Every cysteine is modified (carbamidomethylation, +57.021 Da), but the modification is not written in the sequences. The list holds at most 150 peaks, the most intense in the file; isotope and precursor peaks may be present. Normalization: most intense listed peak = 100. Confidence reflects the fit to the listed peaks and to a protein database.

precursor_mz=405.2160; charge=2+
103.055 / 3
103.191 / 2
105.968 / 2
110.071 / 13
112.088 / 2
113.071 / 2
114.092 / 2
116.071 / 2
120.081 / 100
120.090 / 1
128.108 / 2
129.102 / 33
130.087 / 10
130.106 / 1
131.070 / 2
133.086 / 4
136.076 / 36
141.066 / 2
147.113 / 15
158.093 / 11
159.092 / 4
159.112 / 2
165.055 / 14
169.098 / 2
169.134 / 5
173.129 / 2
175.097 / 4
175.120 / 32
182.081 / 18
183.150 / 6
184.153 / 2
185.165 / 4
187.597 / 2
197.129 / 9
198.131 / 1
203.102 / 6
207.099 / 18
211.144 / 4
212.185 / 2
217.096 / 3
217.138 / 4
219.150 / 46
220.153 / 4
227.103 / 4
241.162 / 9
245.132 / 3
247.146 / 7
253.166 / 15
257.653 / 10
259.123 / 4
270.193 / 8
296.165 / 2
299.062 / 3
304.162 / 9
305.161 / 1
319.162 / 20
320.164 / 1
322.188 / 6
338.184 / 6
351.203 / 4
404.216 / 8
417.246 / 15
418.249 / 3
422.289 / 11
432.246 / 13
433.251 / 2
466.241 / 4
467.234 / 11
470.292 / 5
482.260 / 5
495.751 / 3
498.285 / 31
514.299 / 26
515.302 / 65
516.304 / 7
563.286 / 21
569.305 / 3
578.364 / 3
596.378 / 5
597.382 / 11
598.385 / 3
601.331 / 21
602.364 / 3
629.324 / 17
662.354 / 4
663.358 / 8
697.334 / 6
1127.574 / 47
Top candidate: FVMLGDK (firm)
Modified residues: none
Molecular formula: C37H60N8O10S
Precursor mass error: +2.6 ppm
Matched intensity: 30%
Neutral mass: 808.417 Da
Order not shown by the fragments: G5-D6
Peak annotations:
147.113  y(1)
319.162  y(3)
432.246  y(4)
563.286  y(5)
662.354  y(6)
247.146  b(2)
129.102  y(1)-H2O
130.087  y(1)-NH3
219.150  a(2)
120.081  imm(F)
130.106  y(1)-H2O M+1
220.153  a(2) M+1
320.164  y(3) M+1
433.251  y(4) M+1

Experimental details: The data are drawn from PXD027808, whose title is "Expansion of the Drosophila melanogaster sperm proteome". The sample is from Drosophila melanogaster. Digest: trypsin. For these measurements the instrument was Q Exactive.